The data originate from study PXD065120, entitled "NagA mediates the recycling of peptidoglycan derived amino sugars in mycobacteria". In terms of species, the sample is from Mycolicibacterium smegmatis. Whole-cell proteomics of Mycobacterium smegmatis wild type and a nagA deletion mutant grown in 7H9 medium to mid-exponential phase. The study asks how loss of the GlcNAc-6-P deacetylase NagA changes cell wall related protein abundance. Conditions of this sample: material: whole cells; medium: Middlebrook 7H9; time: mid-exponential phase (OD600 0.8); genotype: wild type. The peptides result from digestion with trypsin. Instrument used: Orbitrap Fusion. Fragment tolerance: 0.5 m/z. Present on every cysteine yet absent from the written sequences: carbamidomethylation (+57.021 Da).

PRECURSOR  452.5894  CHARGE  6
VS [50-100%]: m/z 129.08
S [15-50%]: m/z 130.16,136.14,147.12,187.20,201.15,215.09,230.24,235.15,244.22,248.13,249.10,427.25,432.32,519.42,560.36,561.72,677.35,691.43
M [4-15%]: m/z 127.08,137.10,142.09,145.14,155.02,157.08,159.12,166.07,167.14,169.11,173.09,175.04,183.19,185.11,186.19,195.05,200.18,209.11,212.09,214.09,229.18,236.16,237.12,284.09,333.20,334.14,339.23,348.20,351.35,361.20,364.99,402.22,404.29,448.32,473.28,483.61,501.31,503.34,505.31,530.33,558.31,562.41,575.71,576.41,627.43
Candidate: TKPHVNIGTIGHVDHGKTTLTAAITK
Est. probability: 0.90
Cleavages seen: 6 of 25
Species: Mycolicibacterium smegmatis
Precursor neutral mass: 2709.493 Da
Residues whose order the peaks leave open: T1-N6, I7-T21
Interpreted peaks: 129.08 [y1-H2O]; 248.13 [y2]; 147.12 [y1]; 230.24 [b2 or y2-H2O]; 677.35 [b6]; 432.32 [y4]; 361.20 [y3]; 503.34 [y5]; 339.23 [b6++]